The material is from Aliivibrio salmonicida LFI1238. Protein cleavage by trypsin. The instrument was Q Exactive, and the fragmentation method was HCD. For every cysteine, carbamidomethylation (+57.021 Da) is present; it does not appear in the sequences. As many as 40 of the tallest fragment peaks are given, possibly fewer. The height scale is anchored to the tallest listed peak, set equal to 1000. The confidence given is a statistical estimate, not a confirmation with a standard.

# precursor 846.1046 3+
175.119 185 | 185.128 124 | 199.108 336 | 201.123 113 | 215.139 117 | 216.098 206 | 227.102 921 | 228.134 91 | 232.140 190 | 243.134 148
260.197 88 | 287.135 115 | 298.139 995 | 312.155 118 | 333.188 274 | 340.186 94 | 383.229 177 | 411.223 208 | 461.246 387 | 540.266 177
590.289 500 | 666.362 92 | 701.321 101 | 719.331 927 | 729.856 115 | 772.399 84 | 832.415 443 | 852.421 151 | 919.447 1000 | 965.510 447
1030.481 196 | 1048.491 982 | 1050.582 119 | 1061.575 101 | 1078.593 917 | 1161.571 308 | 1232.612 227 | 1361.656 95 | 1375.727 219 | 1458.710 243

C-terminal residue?
Arginine [R].

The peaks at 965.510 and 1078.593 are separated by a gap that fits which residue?
The two peaks differ by 113.083; this matches leucine or isoleucine (L/I), residue mass 113.084.

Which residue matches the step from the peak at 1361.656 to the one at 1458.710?
Peak-to-peak difference 97.054; matches proline (P), residue mass 97.053.

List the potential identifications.
- KYFNLEGLLPEAIESIEEQTGR [very high]

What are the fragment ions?
y1 175.119, y2 232.140, y3 333.188, y4 461.246, y5 590.289, y6 719.331, y7 832.415, y8 919.447, y9 1048.491, y10 1161.571, y11 1232.612, y12 1361.656, y13 1458.710, y13++ 729.856, b5 666.362, b7 852.421, b8 965.510, b9 1078.593, b12 1375.727, y5-NH3++ 287.135, y6-H2O 701.321, y9-H2O 1030.481, b9-NH3 1061.575, int AI 185.128, int PE-CO 199.108, int SI 201.123, int LE-CO 215.139, int PE 227.102, int NL 228.134, int LE 243.134, int PEA 298.139, int LPE 340.186, int LPEA 411.223, int PEAIE 540.266

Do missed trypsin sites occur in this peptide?
n = 1; after K1.